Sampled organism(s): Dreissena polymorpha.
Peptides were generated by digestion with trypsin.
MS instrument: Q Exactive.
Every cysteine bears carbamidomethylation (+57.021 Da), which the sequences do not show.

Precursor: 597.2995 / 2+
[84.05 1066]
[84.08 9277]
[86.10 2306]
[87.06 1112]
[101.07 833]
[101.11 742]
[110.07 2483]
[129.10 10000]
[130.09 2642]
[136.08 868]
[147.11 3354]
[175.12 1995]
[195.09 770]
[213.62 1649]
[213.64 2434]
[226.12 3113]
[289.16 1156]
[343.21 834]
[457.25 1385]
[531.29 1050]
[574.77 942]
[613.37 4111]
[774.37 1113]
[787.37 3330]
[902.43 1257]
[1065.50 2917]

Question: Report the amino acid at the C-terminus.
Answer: Arginine (R).

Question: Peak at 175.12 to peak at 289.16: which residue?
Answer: The interval measures 114.04 and matches asparagine (N), residue mass 114.04.

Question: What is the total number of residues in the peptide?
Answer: It has 9 residues.

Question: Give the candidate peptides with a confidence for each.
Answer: KYQQDIENR
Confidence: 0.99

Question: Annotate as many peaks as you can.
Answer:
| m/z | ion |
|---|---|
| 175.12 | y1 |
| 289.16 | y2 |
| 531.29 | y4 |
| 774.37 | y6 |
| 902.43 | y7 |
| 1065.50 | y8 |
| 101.11 | a1 |
| 84.05 | imm(E-18) |
| 84.08 | imm(K-17) |
| 86.10 | imm(L/I) |
| 87.06 | imm(N) |
| 101.07 | imm(Q) |
| 136.08 | imm(Y) |
Likely interfering peptide: RVSNTNDSSTNPQIQK/3 at m/z 596.97, with y1 147.11, b3 343.21, b4 457.25, y5 613.37, b7 787.37